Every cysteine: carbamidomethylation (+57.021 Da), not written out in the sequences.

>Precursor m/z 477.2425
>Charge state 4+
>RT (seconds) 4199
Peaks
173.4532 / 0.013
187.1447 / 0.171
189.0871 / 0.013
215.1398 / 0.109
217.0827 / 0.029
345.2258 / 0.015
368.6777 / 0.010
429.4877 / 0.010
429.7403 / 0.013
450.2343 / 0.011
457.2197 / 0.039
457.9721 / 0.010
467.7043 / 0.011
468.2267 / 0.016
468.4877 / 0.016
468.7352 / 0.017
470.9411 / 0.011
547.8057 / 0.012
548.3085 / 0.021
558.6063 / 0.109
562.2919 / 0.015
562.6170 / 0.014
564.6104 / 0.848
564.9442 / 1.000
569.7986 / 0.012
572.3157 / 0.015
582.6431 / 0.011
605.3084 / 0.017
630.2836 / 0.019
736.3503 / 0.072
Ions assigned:
187.14 a2
189.09 int TS
215.14 b2
457.22 y8++
564.61 y15+++
564.94 y15+++ isotope
605.31 b11-H2O++
630.28 y11++
Leading candidate: TLPHVVNTMPHTSAMNR
Chance of being right: 0.90
Theoretical neutral mass: 1904.9349 Da
Mass error: +3.1 ppm
From protein: Forkhead box protein O1 (Foxo1, Q9R1E0)
Position in protein: 535-551
Organism: Mus musculus
Residues whose order the peaks leave open: T1-L2, P3-V6, N7-M9, P10-R17

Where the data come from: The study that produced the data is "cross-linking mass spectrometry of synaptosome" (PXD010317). The sample material stems from Mus musculus. Recorded for this sample: run type: fraction series; strain: C57BL/6; material: cerebellum; extract: synaptosome fraction; treatment: DSSO cross-linking; fraction: SCX fraction 19. The digesting enzyme was trypsin. For these measurements the instrument was LTQ Orbitrap Elite and fragmentation was done by CID.